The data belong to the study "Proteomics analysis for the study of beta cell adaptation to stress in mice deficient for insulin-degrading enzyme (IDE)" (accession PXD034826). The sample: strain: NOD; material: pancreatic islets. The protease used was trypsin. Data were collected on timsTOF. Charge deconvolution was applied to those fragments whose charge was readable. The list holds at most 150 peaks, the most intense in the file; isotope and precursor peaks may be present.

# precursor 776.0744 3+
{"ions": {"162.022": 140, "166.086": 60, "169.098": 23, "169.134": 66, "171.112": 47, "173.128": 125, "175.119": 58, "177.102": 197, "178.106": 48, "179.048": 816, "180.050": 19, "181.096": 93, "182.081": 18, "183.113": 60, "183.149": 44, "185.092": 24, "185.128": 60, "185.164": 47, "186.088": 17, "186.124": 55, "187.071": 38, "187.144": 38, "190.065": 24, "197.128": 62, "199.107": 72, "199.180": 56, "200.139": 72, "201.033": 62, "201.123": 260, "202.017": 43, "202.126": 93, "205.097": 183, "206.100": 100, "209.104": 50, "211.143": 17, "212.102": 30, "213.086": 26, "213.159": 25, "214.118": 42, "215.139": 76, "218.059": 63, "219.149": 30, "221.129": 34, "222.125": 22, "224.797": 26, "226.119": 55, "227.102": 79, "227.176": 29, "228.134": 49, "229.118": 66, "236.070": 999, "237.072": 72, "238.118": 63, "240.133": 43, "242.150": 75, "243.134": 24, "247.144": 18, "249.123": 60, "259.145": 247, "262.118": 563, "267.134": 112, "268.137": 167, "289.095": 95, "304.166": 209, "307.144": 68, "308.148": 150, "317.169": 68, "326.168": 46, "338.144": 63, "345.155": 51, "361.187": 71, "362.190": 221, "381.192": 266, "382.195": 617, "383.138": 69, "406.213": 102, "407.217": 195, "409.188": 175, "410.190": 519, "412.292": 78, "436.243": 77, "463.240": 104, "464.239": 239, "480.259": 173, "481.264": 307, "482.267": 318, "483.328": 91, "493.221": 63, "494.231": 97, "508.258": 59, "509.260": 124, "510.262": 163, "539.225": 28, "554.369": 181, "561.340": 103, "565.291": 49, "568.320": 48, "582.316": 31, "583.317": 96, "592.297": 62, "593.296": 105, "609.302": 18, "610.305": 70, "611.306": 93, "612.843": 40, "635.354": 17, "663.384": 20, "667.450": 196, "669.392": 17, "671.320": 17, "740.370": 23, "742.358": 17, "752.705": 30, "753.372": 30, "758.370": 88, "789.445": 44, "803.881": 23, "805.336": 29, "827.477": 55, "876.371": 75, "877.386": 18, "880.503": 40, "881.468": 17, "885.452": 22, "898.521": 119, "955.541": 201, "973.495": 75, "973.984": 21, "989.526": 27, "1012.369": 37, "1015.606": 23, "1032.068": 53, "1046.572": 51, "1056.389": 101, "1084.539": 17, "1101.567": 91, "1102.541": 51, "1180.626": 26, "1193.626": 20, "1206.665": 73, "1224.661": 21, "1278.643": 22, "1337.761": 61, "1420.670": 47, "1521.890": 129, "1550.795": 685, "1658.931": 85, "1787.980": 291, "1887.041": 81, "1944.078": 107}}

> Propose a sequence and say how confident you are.
#1 KGLIAAIC[Carbamidomethyl]AGPTALLAHEVGFGC[Carbamidomethyl] (firm)

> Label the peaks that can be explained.
b2-NH3 = 169.098, y1 = 179.048, y1 iso1 = 180.050, b2 = 186.124, y2-H2O = 218.059, int. AGP = 226.119, y2 = 236.070, y2 iso1 = 237.072, int. GFG = 262.118, int. C[Carbamidomethyl]AG = 289.095, int. VGF = 304.166, int. AHE = 338.144, int. VGFG = 361.187, y3 = 383.138, b4 = 412.292, b5 = 483.328, y5 = 539.225, b6 = 554.369, b12-H2O++ = 568.320, b13++ = 612.843, b7 = 667.450, b14++ = 669.392, y7 = 805.336, b8 = 827.477, y8 = 876.371, b9-H2O = 880.503, b9 = 898.521, b10 = 955.541, y10-H2O = 1084.539, y10 = 1102.541, b13-H2O = 1206.665, b13 = 1224.661, b14 = 1337.761, b16 = 1521.890, b17 = 1658.931, b18 = 1787.980, b19 = 1887.041, b20 = 1944.078

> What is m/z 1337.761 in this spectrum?
m/z 1337.761 represents b14, namely the first 14 residues (KGLIAAICAGPTAL), charge 1+.

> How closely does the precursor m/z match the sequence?
With a calculated m/z of 776.0731, the error comes to +1.7 ppm.